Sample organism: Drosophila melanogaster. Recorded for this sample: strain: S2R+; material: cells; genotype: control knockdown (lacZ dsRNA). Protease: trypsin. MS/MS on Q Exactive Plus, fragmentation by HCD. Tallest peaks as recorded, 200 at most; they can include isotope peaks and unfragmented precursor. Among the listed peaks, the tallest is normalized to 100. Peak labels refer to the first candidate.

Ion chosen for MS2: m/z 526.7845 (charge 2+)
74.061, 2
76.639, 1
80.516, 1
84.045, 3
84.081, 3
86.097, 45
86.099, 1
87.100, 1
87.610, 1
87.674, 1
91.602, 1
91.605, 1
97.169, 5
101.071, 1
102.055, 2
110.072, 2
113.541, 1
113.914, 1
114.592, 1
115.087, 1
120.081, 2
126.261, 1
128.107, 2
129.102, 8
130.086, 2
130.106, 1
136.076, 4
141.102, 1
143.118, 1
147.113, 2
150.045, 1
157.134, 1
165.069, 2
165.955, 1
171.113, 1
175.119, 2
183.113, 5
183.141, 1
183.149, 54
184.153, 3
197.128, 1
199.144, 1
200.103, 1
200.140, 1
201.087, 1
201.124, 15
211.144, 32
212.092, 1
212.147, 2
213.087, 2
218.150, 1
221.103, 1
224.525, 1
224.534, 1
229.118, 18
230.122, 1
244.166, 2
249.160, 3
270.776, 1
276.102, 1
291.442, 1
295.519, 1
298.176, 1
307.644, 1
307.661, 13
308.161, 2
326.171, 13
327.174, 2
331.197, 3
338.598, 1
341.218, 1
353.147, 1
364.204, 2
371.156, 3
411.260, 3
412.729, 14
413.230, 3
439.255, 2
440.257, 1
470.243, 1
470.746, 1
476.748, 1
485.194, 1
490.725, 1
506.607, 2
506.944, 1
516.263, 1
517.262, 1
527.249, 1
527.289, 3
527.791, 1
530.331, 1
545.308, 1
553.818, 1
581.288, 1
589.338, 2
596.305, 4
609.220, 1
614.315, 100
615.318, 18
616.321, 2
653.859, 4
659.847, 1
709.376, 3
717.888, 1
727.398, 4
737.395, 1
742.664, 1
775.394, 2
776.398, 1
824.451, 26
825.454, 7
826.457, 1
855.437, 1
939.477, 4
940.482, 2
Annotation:
y1 +K 147.11
y2 +P 244.17
y3 +S 331.20
y6 +PGE 614.32
y6++ 307.66
y7 +I 727.40
y7++ 364.20
y8 +P 824.45
y8++ 412.73
y9 +D 939.48
y9++ 470.24
b2 +ID 229.12
b3 +P 326.17
b4 +I 439.26
y1-H2O 129.10
y1-NH3 130.09
y6-H2O 596.31
a2 201.12
a3 298.18
a4 411.26
internal-PI-CO 183.15
internal-PI 211.14
internal-DP 213.09
internal-PGES 371.16
imm(E-H2O) 84.05
imm(K-NH3) 84.08
imm(L/I) 86.10
imm(E) 102.06
imm(L/I) iso1 87.10
y1-H2O iso1 130.11
internal-PI-CO iso1 184.15
internal-PI iso1 212.15
b2 iso1 230.12
y6++ iso1 308.16
b3 iso1 327.17
y8++ iso1 413.23
y9++ iso1 470.75
y6 iso1 615.32
y6 iso2 616.32
y8 iso1 825.45
y8 iso2 826.46
y9 iso1 940.48
Proposed sequence: IDPIPGESPK, probability 99%
PTMs: none | Formula: C47H77N11O16 | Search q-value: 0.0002 | Measured neutral mass: 1051.554 Da | Order not fixed by the main ion series: P5-E7